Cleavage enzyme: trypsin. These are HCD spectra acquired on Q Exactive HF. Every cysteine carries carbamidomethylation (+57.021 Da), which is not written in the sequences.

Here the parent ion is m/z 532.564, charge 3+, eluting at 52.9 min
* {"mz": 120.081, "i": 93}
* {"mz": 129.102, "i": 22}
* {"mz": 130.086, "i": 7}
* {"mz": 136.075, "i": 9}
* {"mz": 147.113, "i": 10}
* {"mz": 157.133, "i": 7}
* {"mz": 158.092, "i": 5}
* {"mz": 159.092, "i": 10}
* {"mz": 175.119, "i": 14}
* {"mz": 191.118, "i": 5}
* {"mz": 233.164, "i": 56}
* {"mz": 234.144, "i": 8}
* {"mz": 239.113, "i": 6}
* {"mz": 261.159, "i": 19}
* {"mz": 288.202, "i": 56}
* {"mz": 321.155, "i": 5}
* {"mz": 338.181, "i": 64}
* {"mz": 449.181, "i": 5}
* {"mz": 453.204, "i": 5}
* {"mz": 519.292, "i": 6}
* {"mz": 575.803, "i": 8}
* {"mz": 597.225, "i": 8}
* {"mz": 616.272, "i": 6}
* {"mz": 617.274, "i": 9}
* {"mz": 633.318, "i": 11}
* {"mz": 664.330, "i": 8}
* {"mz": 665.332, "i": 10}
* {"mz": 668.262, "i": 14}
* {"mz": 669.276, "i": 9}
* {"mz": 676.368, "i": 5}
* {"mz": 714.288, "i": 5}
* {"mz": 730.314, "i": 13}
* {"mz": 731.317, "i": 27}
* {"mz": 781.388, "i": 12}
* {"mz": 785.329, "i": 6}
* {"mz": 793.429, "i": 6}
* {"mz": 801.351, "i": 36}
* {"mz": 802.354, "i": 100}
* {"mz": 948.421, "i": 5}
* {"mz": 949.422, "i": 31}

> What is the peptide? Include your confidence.
THDENAM[Oxidation]FDWVSK
Reliability: 99%

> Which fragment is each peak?
  120.081 immonium F
  129.102 y1-H2O
  668.262 b6
  781.388 y6
  159.092 immonium W
  147.113 y1
  597.225 b5
  234.144 y2
  130.086 y1-NH3
  239.113 b2
  519.292 y4
  449.181 int FDW
Further peaks fit a co-eluting peptide: LFANYDYR/2 at m/z 531.26, with y1 175.119, b2 261.159, y2 338.181, y4 616.272, y5 730.314, y6 801.351, y7 948.421